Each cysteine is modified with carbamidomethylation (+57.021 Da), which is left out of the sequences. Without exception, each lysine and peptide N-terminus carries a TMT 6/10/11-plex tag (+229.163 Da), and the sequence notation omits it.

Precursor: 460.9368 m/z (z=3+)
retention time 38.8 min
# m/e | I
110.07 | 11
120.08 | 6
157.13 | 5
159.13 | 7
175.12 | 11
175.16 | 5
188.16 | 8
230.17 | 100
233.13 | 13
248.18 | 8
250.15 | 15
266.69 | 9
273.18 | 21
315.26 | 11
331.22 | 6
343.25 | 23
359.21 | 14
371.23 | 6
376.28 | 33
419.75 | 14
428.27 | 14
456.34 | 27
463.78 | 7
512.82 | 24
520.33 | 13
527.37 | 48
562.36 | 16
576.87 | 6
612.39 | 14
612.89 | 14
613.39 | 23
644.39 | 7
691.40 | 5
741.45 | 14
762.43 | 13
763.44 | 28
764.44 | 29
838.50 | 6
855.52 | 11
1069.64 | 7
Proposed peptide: LEPTAPALSPR
Match confidence: 0.55
Measured neutral mass: 1379.789 Da
Fragment annotation: whole tag 230.17 | b1 343.25 | b5 741.45 | y1 175.12 | a1 315.26 | b6 838.50

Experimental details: Enzyme: trypsin.